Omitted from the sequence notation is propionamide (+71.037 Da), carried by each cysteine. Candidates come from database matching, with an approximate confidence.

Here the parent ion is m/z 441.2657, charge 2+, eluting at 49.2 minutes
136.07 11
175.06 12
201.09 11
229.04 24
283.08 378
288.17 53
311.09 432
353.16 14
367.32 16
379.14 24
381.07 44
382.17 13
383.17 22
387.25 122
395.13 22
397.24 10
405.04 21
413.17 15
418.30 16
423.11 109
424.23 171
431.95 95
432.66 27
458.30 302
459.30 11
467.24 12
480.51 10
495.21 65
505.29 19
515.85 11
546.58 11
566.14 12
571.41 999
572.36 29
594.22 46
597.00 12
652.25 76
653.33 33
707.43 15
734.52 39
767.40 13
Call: FYLAVIR
Estimated probability: 99%
Other contenders: none
Modifications: none
Theoretical neutral mass: 880.5171 Da
Bond coverage: 6 of 6
Observed mass: 880.517 Da
Order not fixed by the main ion series: none
Annotation:
y5+	571.41
b2+	311.09
a2+	283.08
y4+	458.30
b3+	424.23
y3+	387.25
prec-H2O++	431.95
b4+	495.21
y2+	288.17
b5+	594.22
y6+	734.52
y5+ M+1	572.36
b6+	707.43
y4+ M+1	459.30

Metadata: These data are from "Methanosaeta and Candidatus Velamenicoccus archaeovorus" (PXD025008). Protease for the digest: trypsin. Instrument: LTQ Orbitrap Velos (fragmentation by CID). Fragment masses are of low resolution, good to about 0.5 m/z.